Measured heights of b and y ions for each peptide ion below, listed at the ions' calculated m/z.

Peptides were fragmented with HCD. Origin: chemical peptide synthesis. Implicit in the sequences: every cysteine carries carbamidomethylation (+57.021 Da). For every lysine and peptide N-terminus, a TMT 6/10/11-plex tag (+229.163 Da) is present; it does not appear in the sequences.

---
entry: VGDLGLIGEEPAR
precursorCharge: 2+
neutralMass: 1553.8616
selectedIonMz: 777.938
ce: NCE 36
mz: [175.119, 246.156, 329.239, 343.209, 386.260, 472.251, 501.287, 601.294, 614.371, 658.315, 671.393, 771.400, 784.477, 884.484, 897.561, 941.505, 954.582, 1054.589, 1083.625, 1212.667, 1226.638, 1380.757]
abundance: [500, 30, 380, 860, 100, 330, 1000, 20, 100, 100, 240, 70, 320, 20, 100, 80, 50, 210, 60, 30, 50, 30]
label: ["y1", "y2", "b1", "y3", "b2", "y4", "b3", "y5", "b4", "y6", "b5", "y7", "b6", "y8", "b7", "y9", "b8", "y10", "b9", "b10", "y12", "b12"]

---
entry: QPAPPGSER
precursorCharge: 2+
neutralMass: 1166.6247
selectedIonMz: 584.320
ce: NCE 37
mz: [175.119, 304.162, 321.664, 358.229, 448.215, 455.282, 526.319, 545.268, 623.371, 642.321, 713.358, 777.446, 810.410, 864.478, 993.520]
abundance: [160, 10, 40, 490, 10, 30, 250, 30, 10, 170, 40, 20, 1000, 30, 70]
label: ["y1", "y2", "y6^2", "b1", "y4", "b2", "b3", "y5", "b4", "y6", "y7", "b6", "y8", "b7", "b8"]

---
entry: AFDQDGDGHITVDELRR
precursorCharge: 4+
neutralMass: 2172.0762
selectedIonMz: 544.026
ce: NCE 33
mz: [175.119, 222.656, 287.177, 301.207, 380.216, 394.225, 399.223, 437.565, 444.749, 448.276, 456.572, 494.915, 501.291, 563.303, 569.820, 573.347, 586.762, 598.331, 655.844, 684.355, 691.361, 741.868, 806.388, 978.437, 1035.458]
abundance: [420, 370, 420, 260, 230, 50, 330, 160, 490, 510, 330, 130, 460, 1000, 250, 120, 160, 850, 260, 610, 250, 500, 300, 110, 140]
label: ["y1", "y3^2", "y4^2", "b1", "y9^3", "y6^2", "y10^3", "y11^3", "y7^2", "b2", "y12^3", "y13^3", "y8^2", "b3", "y9^2", "y4", "b9^2", "y10^2", "y11^2", "y12^2", "b4", "y13^2", "b5", "b7", "b8"]

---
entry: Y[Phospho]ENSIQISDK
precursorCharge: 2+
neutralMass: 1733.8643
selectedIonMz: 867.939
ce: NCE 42
mz: [376.276, 473.200, 491.303, 578.335, 602.242, 691.419, 716.285, 803.317, 819.477, 916.401, 932.561, 1019.593, 1044.460, 1157.544]
abundance: [1000, 360, 120, 380, 170, 190, 240, 240, 130, 160, 60, 40, 200, 40]
label: ["y1", "b1", "y2", "y3", "b2", "y4", "b3", "b4", "y5", "b5", "y6", "y7", "b6", "b7"]

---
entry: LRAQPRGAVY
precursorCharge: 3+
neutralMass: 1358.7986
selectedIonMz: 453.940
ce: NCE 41
mz: [182.081, 250.181, 281.150, 285.700, 343.254, 349.729, 398.256, 476.306, 504.817, 540.335, 565.309, 570.393, 662.362, 698.451, 790.421, 795.504, 861.458]
abundance: [1000, 162, 81, 81, 189, 487, 135, 162, 216, 189, 54, 324, 459, 189, 108, 108, 270]
label: ["y1", "b2^2", "y2", "b3^2", "b1", "b4^2", "b5^2", "b6^2", "b7^2", "b8^2", "y5", "b3", "y6", "b4", "y7", "b5", "y8"]

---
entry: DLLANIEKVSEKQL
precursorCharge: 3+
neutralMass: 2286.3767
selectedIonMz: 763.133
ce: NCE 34
mz: [345.197, 458.281, 571.365, 617.418, 642.402, 645.413, 678.419, 709.935, 727.953, 746.461, 756.445, 766.477, 771.469, 823.498, 833.493, 835.990, 859.017, 869.529, 915.559, 932.561, 972.101, 998.572]
abundance: [1000, 625, 625, 375, 375, 375, 500, 125, 250, 125, 500, 125, 125, 125, 500, 250, 375, 250, 250, 250, 250, 250]
label: ["b1", "b2", "b3", "y3", "b4", "y7^2", "b8^2", "y8^2", "b9^2", "y4", "b5", "y9^2", "b10^2", "y10^2", "y5", "b11^2", "y11^2", "b6", "y12^2", "y6", "y13^2", "b7"]

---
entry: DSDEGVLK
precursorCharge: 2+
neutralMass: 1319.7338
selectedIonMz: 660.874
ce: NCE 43
mz: [345.197, 376.276, 432.229, 489.360, 547.256, 588.428, 645.450, 676.299, 733.320, 774.492, 832.389, 889.519, 945.473, 976.551]
abundance: [760, 970, 170, 560, 1000, 80, 220, 340, 750, 170, 410, 30, 130, 80]
label: ["b1", "y1", "b2", "y2", "b3", "y3", "y4", "b4", "b5", "y5", "b6", "y6", "b7", "y7"]

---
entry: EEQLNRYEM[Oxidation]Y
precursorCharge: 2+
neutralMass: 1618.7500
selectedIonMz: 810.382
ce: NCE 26
mz: [182.081, 329.117, 359.213, 458.159, 488.255, 500.275, 581.806, 616.314, 646.328, 719.845, 843.441, 891.367, 999.542, 1004.451, 1132.509, 1261.552, 1291.648]
abundance: [40, 120, 320, 60, 280, 280, 120, 250, 1000, 560, 210, 110, 70, 130, 250, 230, 160]
label: ["y1", "y2", "b1", "y3", "b2", "b6^2", "b7^2", "b3", "b8^2", "b9^2", "b5", "y6", "b6", "y7", "y8", "y9", "b8"]

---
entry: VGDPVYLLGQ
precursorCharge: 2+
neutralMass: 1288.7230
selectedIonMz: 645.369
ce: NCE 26
mz: [147.076, 204.098, 317.182, 430.266, 501.287, 593.329, 598.340, 697.408, 860.472, 973.556, 1086.640, 1143.661]
abundance: [390, 540, 280, 90, 240, 60, 30, 590, 1000, 960, 630, 360]
label: ["y1", "y2", "y3", "y4", "b3", "y5", "b4", "b5", "b6", "b7", "b8", "b9"]

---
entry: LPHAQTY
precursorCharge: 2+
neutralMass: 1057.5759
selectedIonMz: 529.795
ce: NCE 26
mz: [182.081, 283.129, 324.705, 343.254, 388.734, 411.187, 439.258, 577.366, 648.403, 776.462]
abundance: [40, 140, 210, 110, 1000, 70, 460, 310, 340, 100]
label: ["y1", "y2", "b4^2", "b1", "b5^2", "y3", "b6^2", "b3", "b4", "b5"]